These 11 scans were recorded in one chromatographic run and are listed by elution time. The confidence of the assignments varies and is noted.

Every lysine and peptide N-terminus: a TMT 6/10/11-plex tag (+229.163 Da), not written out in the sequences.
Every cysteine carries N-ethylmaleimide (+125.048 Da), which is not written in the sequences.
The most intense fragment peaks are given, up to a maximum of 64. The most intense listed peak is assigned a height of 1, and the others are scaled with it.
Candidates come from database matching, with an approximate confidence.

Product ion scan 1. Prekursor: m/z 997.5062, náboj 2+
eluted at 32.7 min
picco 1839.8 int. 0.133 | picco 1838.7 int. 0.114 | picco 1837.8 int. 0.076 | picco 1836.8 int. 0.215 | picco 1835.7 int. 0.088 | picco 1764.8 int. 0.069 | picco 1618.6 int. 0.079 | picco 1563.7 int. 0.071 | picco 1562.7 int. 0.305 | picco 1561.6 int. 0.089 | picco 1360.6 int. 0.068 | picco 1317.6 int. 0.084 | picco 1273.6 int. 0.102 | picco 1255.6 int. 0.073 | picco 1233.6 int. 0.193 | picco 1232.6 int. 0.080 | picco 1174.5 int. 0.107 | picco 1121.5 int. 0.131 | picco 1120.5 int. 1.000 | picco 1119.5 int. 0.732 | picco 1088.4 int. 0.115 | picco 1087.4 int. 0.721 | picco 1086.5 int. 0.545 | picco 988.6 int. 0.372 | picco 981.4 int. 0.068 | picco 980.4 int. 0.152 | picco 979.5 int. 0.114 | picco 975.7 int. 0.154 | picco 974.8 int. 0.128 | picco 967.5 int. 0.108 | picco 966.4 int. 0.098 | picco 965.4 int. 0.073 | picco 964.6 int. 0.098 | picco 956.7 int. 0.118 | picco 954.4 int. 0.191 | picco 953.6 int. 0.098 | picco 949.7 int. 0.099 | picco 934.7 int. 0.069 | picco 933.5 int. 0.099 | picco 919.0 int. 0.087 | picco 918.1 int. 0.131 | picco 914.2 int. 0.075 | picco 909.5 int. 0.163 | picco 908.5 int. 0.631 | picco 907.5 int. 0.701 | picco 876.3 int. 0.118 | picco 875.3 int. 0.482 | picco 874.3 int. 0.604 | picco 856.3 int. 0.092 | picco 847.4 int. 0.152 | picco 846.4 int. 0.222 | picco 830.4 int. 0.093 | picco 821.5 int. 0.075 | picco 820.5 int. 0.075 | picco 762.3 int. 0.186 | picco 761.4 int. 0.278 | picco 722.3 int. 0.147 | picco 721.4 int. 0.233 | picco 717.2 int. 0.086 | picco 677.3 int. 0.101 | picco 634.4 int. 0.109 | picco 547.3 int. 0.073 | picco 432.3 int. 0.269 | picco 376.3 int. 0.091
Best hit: SDCTLPDSVSSGNK isolated at M+1
Reliability: firm, 99%
Next best: -
Monoisotopic mass: 1991.9876 Da | Protein match: Ribosome quality control complex subunit TCF25 (Tcf25, Q8R3L2) | Protein's organism: Mus musculus
Ions assigned:
  376.3 y1
  432.3 b2
  547.3 y3
  634.4 y4
  721.4 y5
  761.4 b4
  820.5 y6
  846.4 a5
  856.3 b5-H2O
  874.3 b5
  907.5 y7
  953.6 b6-H2O
  954.4 b6-NH3
  1086.5 b7
  1119.5 y9
  1232.6 y10
  1255.6 b9-NH3

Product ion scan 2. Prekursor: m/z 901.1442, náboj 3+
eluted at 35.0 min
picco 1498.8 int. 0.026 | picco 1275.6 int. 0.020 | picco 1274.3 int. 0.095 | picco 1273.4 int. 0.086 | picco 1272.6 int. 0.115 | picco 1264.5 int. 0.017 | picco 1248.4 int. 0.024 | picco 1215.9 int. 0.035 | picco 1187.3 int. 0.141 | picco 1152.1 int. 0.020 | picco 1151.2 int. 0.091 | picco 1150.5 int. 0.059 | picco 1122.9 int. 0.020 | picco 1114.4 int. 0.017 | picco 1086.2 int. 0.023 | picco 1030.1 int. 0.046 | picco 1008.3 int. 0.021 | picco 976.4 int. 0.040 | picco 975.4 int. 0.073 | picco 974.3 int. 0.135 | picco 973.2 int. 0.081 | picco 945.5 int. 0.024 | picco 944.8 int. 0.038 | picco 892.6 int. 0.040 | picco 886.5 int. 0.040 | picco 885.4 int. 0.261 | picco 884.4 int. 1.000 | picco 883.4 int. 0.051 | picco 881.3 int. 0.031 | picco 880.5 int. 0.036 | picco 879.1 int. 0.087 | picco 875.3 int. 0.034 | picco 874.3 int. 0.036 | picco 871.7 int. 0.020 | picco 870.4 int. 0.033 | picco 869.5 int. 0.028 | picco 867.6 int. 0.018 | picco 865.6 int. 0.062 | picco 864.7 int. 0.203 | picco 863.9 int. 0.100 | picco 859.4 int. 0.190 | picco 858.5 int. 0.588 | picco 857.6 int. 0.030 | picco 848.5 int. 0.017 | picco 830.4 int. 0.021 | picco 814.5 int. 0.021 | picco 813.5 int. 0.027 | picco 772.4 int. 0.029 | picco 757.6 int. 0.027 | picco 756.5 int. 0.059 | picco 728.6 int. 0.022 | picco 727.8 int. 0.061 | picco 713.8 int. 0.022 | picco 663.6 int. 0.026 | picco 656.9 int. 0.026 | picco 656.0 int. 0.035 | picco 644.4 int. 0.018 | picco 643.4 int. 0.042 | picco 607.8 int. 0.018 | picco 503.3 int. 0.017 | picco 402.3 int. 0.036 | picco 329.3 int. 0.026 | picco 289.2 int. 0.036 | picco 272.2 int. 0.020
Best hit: GDAGLLGPKGETGDVGMTGAEGPR isolated at M+1
Reliability: good, 90%
Next best: -
Monoisotopic mass: 2699.3954 Da
Ions assigned:
  272.2 y2
  329.3 y3
  402.3 b2
  643.4 b5
  644.4 b5 iso1
  756.5 b6
  757.6 b6 iso1
  813.5 b7
  858.5 y9-NH3
  859.4 y9-NH3 iso1
  863.9 b14++
  892.6 b8-H2O
  944.8 y17++
  973.2 y18++
  974.3 y10
  975.4 y10 iso1
  1086.2 y20++

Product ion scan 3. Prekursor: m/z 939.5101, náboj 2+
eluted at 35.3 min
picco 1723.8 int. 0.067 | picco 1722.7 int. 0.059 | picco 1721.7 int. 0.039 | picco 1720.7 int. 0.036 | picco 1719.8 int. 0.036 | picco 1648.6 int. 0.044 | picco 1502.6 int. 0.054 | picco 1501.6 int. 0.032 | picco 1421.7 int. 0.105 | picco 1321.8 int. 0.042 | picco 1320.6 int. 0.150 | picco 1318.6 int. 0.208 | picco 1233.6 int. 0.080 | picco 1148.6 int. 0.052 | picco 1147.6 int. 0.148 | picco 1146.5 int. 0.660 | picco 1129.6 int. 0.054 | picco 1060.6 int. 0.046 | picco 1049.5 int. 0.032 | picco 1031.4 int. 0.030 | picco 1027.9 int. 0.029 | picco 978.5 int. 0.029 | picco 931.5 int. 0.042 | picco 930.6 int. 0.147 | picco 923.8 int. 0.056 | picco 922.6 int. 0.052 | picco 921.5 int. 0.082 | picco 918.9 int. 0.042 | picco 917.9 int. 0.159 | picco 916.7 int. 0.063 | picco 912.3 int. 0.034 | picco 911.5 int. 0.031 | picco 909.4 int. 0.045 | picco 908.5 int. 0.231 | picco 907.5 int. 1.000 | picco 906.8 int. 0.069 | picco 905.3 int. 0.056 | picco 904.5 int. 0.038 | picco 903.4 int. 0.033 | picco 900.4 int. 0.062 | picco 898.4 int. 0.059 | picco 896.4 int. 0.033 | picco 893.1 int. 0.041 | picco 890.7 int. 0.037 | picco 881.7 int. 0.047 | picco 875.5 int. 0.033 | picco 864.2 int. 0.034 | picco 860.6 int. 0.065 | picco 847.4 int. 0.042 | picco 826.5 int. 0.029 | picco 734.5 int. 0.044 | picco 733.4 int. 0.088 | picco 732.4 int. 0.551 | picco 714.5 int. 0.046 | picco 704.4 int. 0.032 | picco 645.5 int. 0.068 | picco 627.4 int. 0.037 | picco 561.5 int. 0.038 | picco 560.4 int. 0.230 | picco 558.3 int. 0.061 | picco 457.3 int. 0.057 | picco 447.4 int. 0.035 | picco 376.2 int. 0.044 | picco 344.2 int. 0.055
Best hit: NLTSSPAMN[Deamidated]GDLAK
Reliability: tentative, 45%
Next best: none of these (tentative, 55%)
Ions assigned:
  344.2 b1
  376.2 y1
  447.4 y2
  457.3 b2
  558.3 b3
  560.4 y3
  561.5 y3 iso1
  627.4 b4-H2O
  704.4 a5
  732.4 y5 or b5
  847.4 y6
  900.4 b7
  930.6 parent-H2O++
  978.5 y7
  1049.5 y8
  1146.5 y9
  1147.6 y9 iso1
  1233.6 y10
  1318.6 b11
  1320.6 y11
  1421.7 y12
  1502.6 b13

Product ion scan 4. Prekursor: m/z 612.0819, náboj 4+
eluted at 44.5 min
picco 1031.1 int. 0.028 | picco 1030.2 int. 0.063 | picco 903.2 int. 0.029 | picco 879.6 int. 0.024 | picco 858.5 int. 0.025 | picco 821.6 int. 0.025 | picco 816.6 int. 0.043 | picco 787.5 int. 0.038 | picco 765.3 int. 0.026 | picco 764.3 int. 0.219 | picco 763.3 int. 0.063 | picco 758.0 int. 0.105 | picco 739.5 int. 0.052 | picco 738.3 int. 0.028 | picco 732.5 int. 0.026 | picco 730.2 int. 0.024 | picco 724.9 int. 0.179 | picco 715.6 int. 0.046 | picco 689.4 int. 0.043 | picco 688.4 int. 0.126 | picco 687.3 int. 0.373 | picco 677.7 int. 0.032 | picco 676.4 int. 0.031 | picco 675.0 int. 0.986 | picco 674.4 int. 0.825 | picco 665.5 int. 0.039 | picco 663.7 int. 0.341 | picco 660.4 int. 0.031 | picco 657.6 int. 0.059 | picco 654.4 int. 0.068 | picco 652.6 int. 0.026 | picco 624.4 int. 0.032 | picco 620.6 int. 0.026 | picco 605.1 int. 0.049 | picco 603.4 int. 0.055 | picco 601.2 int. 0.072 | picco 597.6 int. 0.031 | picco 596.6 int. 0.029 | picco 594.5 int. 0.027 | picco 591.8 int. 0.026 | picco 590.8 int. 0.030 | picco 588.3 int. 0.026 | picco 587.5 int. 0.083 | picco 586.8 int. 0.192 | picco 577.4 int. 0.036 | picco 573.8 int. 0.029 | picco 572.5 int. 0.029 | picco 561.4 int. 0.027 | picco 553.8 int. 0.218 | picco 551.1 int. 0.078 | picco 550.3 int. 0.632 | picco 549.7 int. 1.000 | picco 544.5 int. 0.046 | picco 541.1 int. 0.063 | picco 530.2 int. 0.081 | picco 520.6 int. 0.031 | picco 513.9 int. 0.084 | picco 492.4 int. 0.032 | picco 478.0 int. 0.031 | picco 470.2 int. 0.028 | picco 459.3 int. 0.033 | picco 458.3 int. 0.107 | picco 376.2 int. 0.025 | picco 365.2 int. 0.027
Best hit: none found

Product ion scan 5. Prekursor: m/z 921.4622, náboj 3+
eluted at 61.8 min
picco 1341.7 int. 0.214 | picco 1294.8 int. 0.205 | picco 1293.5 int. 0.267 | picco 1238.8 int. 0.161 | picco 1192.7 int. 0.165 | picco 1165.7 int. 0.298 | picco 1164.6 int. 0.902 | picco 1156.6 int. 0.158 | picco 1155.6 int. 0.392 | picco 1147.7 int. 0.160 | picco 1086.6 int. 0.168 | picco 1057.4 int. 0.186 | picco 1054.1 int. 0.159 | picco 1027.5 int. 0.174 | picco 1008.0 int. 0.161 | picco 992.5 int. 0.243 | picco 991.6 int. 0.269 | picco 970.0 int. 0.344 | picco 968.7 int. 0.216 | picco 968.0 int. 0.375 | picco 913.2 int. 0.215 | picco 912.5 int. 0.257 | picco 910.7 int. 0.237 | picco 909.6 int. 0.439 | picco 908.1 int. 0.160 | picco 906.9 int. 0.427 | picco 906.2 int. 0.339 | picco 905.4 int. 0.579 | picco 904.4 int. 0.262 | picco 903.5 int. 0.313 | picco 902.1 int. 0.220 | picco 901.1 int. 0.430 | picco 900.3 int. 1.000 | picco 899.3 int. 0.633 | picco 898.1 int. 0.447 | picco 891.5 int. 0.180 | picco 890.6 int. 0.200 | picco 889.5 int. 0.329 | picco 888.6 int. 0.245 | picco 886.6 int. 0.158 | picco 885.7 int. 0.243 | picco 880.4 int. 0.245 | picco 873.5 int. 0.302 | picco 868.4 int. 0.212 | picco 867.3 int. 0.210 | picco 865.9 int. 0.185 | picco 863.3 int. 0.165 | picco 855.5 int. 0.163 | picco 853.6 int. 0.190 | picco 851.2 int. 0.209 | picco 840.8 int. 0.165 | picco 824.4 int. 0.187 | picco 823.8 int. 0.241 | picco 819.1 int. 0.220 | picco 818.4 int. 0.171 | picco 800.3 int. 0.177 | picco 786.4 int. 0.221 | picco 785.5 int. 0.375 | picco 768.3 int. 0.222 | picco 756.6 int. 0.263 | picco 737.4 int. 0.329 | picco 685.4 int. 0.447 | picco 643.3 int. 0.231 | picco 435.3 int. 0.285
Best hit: DQLVTQLQWQEN[Deamidated]GPASSNTPYR
Reliability: speculative, 35%
Next best: none of these (fair, 65%)
Ions assigned:
  435.3 y3
  685.4 b4
  737.4 y6
  800.3 b11++
  824.4 y7
  868.4 y15++
  970.0 b15++
  992.5 y9
  1027.5 b7
  1155.6 b8
  1156.6 b8 iso1
  1164.6 y11 or b19++
  1293.5 y12
  1341.7 b9

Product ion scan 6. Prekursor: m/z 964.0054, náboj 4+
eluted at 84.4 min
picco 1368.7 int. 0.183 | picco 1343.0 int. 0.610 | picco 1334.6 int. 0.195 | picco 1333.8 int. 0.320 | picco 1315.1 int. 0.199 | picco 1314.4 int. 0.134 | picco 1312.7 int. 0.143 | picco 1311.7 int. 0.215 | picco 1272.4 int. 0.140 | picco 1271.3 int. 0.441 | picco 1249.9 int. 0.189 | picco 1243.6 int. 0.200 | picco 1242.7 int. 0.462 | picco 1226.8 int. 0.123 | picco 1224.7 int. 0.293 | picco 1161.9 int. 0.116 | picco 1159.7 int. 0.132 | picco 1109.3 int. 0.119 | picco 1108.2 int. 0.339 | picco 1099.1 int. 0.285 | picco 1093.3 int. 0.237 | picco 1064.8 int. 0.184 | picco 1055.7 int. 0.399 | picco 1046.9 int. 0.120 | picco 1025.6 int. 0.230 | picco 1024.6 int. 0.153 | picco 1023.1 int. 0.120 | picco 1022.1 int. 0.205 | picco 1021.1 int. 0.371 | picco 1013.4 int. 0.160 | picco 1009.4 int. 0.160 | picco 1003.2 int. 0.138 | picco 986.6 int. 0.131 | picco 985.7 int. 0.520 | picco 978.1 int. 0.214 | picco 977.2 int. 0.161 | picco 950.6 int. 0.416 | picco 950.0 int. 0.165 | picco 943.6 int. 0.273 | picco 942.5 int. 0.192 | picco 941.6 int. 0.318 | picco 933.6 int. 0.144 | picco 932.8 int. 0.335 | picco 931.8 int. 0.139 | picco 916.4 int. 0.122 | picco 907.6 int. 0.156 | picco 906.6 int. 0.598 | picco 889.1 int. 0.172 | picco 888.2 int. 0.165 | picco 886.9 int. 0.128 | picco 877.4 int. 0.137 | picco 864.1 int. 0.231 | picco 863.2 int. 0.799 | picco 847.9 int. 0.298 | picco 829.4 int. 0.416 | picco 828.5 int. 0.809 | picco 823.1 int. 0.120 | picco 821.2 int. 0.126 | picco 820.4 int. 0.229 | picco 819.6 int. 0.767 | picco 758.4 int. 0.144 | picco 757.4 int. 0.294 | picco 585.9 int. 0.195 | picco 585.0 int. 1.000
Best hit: CSLVAPVSLSGPSDGSAASSSPDASVPSLPGANKR isolated at M+1
Reliability: tentative, 40%
Next best: none of these (tentative, 60%)
Ions assigned:
  585.0 y9++
  757.4 b4
  758.4 b4 iso1
  819.6 y14++
  828.5 b5
  829.4 b5 iso1
  863.2 y15++ or b15++
  906.6 y16++ or b16++
  950.0 y17++
  985.7 y18++
  1021.1 y19++ or b19++
  1024.6 b7
  1055.7 b20-H2O++ or y20-H2O++
  1064.8 y20++ or b20++
  1093.3 y21++
  1108.2 b21++
  1224.7 b9
  1242.7 y24++
  1249.9 b24++ or y10-H2O
  1271.3 y25++
  1311.7 b10
  1312.7 b10 iso1
  1333.8 b26-H2O++
  1343.0 b26++
  1368.7 b11

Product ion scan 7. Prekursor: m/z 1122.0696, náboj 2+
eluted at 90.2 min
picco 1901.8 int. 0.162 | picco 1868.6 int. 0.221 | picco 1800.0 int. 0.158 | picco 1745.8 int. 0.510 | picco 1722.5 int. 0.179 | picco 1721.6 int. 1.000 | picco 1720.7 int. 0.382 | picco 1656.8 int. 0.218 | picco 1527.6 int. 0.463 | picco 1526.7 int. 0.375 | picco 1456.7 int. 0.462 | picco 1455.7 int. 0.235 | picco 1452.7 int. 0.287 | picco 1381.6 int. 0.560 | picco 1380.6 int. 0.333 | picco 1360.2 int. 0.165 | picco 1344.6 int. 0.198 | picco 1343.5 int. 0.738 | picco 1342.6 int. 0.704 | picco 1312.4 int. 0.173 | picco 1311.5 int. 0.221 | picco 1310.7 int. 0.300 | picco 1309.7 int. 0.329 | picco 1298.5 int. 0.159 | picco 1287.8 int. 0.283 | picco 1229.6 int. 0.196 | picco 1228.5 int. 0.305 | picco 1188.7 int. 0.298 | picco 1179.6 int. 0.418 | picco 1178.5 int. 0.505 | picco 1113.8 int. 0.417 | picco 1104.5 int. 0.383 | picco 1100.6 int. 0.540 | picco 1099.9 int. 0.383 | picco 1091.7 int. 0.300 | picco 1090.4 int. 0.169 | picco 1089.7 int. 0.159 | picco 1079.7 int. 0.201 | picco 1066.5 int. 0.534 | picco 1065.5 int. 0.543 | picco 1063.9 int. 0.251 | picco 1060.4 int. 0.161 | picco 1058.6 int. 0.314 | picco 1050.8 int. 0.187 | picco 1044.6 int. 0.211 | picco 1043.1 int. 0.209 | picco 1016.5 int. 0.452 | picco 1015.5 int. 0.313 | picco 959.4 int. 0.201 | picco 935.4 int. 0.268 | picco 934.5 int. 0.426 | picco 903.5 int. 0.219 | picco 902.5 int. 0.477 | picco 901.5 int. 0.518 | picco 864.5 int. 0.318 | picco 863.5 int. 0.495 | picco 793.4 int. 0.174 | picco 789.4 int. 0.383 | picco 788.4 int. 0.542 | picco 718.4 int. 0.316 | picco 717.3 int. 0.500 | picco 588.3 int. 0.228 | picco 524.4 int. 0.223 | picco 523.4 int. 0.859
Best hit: LNMEAINYMAADGD[Dehydrated]FK
Reliability: tentative, 45%
Next best: LNMEAINYMAAD[Dehydrated]GDFK (tentative, 45%); none of these (speculative, 10%)
Protein match: Galectin-1 (Lgals1, P16045) | Protein's organism: Mus musculus
Ions assigned for the leading candidate:
  523.4 y2
  524.4 y2 iso1
  588.3 b3
  717.3 b4
  788.4 b5
  863.5 y6
  864.5 y6 iso1
  901.5 b6
  934.5 y7
  935.4 y7 iso1
  1015.5 b7
  1065.5 y8
  1178.5 b8
  1179.6 b8 iso1
  1228.5 y9
  1229.6 y9 iso1
  1309.7 b9
  1310.7 b9 iso1
  1342.6 y10
  1343.5 y10 iso1
  1380.6 b10
  1455.7 y11
  1526.7 y12
  1720.7 b14

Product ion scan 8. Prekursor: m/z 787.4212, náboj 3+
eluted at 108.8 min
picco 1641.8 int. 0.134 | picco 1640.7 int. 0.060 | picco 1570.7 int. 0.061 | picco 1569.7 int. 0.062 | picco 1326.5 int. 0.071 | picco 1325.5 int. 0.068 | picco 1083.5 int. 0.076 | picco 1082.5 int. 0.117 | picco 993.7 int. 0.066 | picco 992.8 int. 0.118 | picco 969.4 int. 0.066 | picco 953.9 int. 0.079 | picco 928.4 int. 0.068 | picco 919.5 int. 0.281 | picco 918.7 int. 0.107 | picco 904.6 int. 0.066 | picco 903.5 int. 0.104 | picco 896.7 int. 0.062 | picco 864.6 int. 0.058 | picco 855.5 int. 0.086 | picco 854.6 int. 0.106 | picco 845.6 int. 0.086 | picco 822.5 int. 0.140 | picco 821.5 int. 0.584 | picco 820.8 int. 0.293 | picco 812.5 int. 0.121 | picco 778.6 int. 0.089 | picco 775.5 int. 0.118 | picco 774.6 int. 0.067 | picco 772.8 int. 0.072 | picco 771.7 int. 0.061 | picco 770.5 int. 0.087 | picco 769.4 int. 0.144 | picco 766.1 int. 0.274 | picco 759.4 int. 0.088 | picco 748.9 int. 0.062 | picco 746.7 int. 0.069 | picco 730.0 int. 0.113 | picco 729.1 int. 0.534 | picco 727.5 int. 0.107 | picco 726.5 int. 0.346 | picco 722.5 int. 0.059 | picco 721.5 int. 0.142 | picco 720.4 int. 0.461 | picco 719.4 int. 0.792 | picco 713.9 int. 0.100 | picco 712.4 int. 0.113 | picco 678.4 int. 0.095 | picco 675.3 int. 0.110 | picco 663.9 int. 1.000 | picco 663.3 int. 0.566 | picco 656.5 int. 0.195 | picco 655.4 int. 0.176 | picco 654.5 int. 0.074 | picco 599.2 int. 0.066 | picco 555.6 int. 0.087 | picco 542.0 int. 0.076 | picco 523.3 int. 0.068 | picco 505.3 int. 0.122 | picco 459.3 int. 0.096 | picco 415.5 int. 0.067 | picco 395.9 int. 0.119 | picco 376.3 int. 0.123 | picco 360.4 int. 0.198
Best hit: AGFSETFLN[Deamidated]EMIAPVM[Oxidation]K
Reliability: good, 85%
Next best: AGFSETFLNEMIAPVM[Oxidation]K isolated at M+1 (speculative, 10%)
Monoisotopic mass: 2359.2209 Da | Mass error: +8.8 ppm | Protein match: Prenylcysteine oxidase 1 (Pcyox1, Q9CQF9) | Protein's organism: Mus musculus
Ions assigned for the leading candidate:
  360.4 y4++
  376.3 y1
  395.9 y5++
  505.3 b3
  523.3 y2
  542.0 b8++
  599.2 b9++
  663.9 b10++
  719.4 y4
  720.4 y4 iso1
  729.1 b11++
  812.5 b13-H2O++
  820.8 y12++
  821.5 b13++
  903.5 y6
  904.6 y6 iso1
  919.5 b15++ or y14-H2O++
  928.4 y14++
  969.4 b7
  1082.5 b8
  1083.5 b8 iso1
  1326.5 b10
  1641.8 b13

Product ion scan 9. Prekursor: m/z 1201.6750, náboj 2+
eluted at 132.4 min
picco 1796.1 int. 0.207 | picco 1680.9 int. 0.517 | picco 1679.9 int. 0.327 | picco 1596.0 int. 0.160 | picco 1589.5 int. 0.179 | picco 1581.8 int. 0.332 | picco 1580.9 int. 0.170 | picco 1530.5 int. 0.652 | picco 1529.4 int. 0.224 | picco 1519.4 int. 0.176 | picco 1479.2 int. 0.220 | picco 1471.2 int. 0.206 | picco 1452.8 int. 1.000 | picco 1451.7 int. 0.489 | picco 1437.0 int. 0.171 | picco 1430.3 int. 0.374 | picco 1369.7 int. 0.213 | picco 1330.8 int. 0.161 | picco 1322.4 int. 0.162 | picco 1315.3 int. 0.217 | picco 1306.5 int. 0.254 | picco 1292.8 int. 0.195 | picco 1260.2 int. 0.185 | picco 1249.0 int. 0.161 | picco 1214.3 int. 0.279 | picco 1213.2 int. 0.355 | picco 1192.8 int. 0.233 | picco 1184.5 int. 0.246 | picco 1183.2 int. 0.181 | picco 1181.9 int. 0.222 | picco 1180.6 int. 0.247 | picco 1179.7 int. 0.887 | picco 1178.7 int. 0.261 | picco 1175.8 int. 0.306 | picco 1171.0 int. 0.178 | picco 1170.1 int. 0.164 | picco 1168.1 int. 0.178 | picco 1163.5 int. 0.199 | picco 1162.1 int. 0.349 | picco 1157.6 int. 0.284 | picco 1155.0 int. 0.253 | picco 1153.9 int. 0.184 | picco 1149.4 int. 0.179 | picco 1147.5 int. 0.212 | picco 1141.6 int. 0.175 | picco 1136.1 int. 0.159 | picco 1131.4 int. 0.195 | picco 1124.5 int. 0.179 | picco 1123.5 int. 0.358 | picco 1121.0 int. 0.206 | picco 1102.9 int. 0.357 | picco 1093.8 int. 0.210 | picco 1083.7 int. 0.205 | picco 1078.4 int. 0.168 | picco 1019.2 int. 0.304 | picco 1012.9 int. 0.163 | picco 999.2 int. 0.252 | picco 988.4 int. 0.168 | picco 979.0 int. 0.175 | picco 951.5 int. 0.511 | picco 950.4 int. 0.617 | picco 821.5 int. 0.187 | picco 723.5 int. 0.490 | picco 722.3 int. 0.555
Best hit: TYLDVEPITGFTLQ[Deamidated]FAK
Reliability: tentative, 45%
Next best: none of these (tentative, 55%)
Ions assigned:
  722.3 b4
  821.5 b5
  950.4 b6
  1141.6 y8
  1192.8 parent-H2O++
  1452.8 y11
  1581.8 y12
  1679.9 b13
  1680.9 y13

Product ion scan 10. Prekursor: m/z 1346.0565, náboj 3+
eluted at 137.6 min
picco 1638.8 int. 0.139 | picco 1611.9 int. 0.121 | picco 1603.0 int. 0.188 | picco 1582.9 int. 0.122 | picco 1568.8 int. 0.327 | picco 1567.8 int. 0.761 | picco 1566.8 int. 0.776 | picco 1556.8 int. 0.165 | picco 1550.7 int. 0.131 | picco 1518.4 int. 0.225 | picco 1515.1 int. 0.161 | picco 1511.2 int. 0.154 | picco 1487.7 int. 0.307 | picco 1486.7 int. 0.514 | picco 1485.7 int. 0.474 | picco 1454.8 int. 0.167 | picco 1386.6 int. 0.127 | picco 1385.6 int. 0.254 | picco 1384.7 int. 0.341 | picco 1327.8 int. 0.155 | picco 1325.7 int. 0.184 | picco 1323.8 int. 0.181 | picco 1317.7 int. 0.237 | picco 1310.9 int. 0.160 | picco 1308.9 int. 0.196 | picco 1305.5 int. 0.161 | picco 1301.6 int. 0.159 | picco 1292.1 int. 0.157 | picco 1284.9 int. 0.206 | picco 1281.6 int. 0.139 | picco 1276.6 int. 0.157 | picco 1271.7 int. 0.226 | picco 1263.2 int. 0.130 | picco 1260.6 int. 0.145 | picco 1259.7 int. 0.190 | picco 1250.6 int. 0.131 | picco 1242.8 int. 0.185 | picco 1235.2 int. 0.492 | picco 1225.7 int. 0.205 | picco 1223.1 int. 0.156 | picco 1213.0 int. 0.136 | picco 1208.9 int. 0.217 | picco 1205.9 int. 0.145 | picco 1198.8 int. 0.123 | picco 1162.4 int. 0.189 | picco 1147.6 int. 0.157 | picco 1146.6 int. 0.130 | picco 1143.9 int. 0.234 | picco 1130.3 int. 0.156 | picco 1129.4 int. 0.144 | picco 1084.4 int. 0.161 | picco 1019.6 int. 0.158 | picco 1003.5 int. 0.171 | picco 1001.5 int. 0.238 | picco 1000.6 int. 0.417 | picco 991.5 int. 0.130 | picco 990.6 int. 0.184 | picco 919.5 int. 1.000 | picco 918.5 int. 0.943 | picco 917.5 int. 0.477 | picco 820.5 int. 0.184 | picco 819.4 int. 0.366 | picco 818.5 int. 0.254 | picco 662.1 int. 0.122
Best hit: AMQAAGQIPATALLPTMTPDGLAVTPTPVPVVGSQM[Oxidation]TR isolated at M+2
Reliability: tentative, 40%
Next best: AMQAAGQIPATALLPTMTPDGLAVTPTPVP[Oxidation]VVGSQMTR isolated at M+2 (speculative, 10%); none of these (tentative, 50%)
Ions assigned for the leading candidate:
  990.6 y9
  991.5 y9 iso1
  1000.6 b8
  1001.5 b8 iso1
  1019.6 y20++
  1225.7 b23++ or y24-H2O++
  1325.7 b25++
  1384.7 y13
  1385.6 y13 iso1
  1485.7 y14
  1486.7 y14 iso1
  1566.8 b14
  1567.8 b14 iso1
  1611.9 b31-H2O++
  1638.8 y16-NH3 or y32++

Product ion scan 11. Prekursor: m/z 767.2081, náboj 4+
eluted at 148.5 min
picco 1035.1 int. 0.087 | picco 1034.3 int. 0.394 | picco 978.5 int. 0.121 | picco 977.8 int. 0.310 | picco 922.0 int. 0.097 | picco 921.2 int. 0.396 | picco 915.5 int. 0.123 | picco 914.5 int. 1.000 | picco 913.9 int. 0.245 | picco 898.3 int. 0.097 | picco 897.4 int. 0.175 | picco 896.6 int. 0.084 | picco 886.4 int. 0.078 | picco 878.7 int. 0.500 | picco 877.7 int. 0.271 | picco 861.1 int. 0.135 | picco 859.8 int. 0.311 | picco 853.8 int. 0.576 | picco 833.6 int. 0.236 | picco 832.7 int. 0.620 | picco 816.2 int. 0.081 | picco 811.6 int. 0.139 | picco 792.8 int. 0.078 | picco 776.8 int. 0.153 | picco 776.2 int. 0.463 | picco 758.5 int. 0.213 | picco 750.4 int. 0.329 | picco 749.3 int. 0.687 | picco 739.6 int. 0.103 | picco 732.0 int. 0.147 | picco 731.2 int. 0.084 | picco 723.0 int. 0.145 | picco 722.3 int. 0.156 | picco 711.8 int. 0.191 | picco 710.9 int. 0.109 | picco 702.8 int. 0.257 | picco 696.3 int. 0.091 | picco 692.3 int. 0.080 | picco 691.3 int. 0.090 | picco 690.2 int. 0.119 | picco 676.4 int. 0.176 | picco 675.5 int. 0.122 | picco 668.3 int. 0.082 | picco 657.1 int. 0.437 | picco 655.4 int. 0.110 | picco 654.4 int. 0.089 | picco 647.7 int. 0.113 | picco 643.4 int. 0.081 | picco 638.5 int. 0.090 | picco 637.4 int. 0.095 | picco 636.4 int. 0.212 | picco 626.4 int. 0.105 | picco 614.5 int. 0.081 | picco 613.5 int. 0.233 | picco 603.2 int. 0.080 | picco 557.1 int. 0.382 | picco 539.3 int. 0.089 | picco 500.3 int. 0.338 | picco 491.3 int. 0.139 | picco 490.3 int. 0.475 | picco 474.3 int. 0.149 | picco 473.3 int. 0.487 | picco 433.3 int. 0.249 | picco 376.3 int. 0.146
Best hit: DQAVENILLSPLVVAS[Formyl]SLGLVSLGGK
Reliability: speculative, 35%
Next best: DQAVENILLSPLVVASS[Formyl]LGLVSLGGK (speculative, 35%); DQAVENILLSPLVVASSLGLVS[Formyl]LGGK (speculative, 15%); none of these (speculative, 15%)
Protein match: Serpin H1 (Serpinh1, P19324) | Protein's organism: Mus musculus
Ions assigned for the leading candidate:
  376.3 y1
  433.3 y2
  473.3 b2
  474.3 b2 iso1
  490.3 y3
  491.3 y3 iso1
  603.2 y4
  643.4 b4
  811.6 b13++
  861.1 b14++
  877.7 y16++
  886.4 b6
  896.6 b15++
  921.2 y17++
  977.8 y18++
  1034.3 y19++

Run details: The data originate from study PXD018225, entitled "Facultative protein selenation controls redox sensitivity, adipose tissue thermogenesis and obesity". The sample originates from Mus musculus. Proteins were subjected to digestion with trypsin. Spectra were acquired by CID fragmentation; the instrument was LTQ Orbitrap Velos. The fragment scans are low resolution (about ±0.5 m/z).